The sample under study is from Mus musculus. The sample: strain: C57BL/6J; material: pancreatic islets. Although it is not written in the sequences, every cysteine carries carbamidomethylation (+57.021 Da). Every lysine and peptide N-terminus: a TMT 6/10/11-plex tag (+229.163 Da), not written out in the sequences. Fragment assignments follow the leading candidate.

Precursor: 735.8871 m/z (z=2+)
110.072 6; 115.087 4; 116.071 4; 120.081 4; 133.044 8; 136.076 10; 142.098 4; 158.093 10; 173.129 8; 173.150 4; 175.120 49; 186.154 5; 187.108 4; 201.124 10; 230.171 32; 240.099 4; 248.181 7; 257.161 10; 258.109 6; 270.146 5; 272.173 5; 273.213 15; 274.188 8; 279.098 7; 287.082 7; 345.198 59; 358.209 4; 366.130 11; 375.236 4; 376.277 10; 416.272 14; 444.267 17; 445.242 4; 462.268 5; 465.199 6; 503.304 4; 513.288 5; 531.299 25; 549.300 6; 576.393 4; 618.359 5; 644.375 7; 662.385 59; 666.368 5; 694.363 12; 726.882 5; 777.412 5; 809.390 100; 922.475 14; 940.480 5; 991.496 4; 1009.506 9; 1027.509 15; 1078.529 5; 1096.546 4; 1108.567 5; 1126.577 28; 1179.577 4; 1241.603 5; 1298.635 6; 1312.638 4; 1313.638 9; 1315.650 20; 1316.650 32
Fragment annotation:
175.120,y1
274.188,y2
375.236,y3
462.268,y4
549.300,y5
662.385,y6
777.412,y7
940.480,y8
1027.509,y9
1126.577,y10
345.198,b1
444.267,b2
531.299,b3
694.363,b4
809.390,b5
922.475,b6
1009.506,b7
1096.546,b8
158.093,y1-NH3
257.161,y2-NH3
358.209,y3-NH3
445.242,y4-NH3
644.375,y6-H2O
1108.567,y10-H2O
513.288,b3-H2O
991.496,b7-H2O
1078.529,b8-H2O
1179.577,b9-H2O
416.272,a2
503.304,a3
666.368,a4
726.882,prec-H2O(2+)
173.129,IS-CO internal
187.108,VS internal
201.124,IS internal
279.098,YN[Deamidated] internal
366.130,SYN[Deamidated] internal
465.199,VSYN[Deamidated] internal
136.076,imm Y
230.171,cleaved tag
Peptide: N[Deamidated]VSYN[Deamidated]ISSTVR (prob. 0.99)
PTMs: deamidation on N1 and deamidation on N5
Bond coverage: 10 of 10
From protein: Tyrosine-protein phosphatase non-receptor type substrate 1 (Sirpa, P97797)